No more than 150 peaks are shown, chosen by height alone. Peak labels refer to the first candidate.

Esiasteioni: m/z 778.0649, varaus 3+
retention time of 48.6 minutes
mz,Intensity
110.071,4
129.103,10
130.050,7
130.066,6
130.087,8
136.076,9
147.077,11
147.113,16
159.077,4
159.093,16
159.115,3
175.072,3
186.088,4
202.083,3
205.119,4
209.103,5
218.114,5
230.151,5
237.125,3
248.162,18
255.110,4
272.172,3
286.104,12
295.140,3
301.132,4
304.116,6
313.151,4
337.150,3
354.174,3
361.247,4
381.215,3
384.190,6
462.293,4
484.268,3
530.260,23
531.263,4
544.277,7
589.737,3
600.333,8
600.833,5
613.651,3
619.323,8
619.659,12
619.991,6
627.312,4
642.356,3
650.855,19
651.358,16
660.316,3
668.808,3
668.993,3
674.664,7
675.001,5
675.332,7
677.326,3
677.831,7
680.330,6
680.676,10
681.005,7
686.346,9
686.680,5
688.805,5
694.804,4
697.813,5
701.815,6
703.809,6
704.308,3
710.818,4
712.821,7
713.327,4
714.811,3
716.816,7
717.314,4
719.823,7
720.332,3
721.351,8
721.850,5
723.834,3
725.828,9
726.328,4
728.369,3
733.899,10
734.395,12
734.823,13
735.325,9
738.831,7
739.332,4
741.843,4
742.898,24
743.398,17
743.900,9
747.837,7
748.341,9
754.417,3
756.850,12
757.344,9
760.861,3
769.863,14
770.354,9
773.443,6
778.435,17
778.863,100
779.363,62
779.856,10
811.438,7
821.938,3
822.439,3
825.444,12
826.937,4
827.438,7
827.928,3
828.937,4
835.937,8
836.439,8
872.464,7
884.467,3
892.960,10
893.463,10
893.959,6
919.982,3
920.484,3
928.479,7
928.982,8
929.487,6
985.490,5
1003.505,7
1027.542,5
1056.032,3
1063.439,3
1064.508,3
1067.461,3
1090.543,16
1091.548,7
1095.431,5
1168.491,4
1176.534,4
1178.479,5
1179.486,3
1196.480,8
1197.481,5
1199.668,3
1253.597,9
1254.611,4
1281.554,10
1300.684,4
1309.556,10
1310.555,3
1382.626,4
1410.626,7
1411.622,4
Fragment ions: y2 205.119, b2 209.103, b7 773.443, b11++ 600.333, b12++ 650.855, b14++ 742.898, b15++ 835.937, b16++ 892.960, b17++ 928.479, b18++ 985.490, y6-H2O 530.260, y19-NH3++ 1003.505, b14-H2O++ 733.899, b15-H2O++ 826.937, Imm-H 110.071, Imm-W 159.093, y6-H2O M+1 531.263, b11++ M+1 600.833, b12++ M+1 651.358, b14-H2O++ M+1 734.395, b14++ M+1 743.398, b14++ M+2 743.900, b15-H2O++ M+1 827.438, b15++ M+1 836.439, b16++ M+1 893.463, b16++ M+2 893.959, b17++ M+1 928.982, b17++ M+2 929.487
Best hit: HATRPPLPTLDTPSWNANSAVS, 90%
Precursor error: +5.2 ppm
Matched intensity: 24%
Bonds covered: 10 of 21
Protein: Acetolactate synthase small subunit, mitochondrial (ILV6, P25605)
Species: Saccharomyces cerevisiae
Observed mass: 2331.173 Da
Cleavage: one end was not made by the enzyme
Residues the ladder does not order: H1-A2, T3-L7, P8-D11, P13-S14, S19-A20, V21-S22

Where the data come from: Source species: Saccharomyces cerevisiae. Sample conditions: material: mitochondria; method: Orbitrap Exploris 480, DDA positive mode. Enzyme: trypsin.